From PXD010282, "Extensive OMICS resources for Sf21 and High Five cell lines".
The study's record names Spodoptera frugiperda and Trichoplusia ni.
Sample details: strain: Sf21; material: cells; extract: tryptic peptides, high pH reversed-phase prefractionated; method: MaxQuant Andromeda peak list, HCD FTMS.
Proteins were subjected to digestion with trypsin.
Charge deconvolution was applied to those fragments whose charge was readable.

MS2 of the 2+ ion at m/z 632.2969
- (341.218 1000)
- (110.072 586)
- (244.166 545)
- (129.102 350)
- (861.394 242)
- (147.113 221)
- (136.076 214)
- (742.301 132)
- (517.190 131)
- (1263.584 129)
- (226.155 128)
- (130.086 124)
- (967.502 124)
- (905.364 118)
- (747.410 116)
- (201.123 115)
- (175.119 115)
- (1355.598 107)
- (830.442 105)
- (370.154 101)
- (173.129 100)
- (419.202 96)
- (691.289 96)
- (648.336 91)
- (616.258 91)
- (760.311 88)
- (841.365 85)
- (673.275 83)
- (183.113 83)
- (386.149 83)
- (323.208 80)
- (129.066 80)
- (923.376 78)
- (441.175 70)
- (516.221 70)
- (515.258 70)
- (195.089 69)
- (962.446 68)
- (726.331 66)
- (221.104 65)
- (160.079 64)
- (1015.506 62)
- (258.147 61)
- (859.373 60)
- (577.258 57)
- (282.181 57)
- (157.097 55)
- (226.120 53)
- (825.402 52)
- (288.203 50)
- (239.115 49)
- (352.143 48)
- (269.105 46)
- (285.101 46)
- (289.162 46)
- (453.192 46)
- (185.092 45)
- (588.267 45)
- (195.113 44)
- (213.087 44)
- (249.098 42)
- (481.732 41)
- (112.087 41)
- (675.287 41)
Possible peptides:
  MTHM[+15.9949]VGSYPPK [good]
  M[+15.9949]THMVGSYPPK [speculative]
Localization is not certain.
PTMs: oxidation on M4 | Molecular formula: C55H86N14O16S2 | Monoisotopic mass: 1262.5788 Da | Error: +0.4 ppm | Explained intensity: 69% | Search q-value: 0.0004
Ions assigned (top candidate): 110.072: H immonium | 129.102: y1-H2O | 130.086: y1-NH3 | 136.076: Y immonium | 147.113: y1 | 157.097: int. VG | 195.113: int. PP | 221.104: int. TH-H2O | 226.155: y2-H2O | 239.115: int. TH | 244.166: y2 | 285.101: int. HM[+15.9949] | 323.208: y3-H2O | 341.218: y3 | 352.143: b3-H2O | 370.154: b3 | 386.149: int. THM[+15.9949] | 453.192: b4-CH4SO | 517.190: b4 | 588.267: a5 | 616.258: b5 | 648.336: y6 | 673.275: b6 | 742.301: b7-H2O | 747.410: y7 | 760.311: b7 | 830.442: y8-CH4SO | 859.373: b8-CH4SO | 905.364: b8-H2O | 923.376: b8 | 967.502: y9-CH4SO | 1263.584: precursor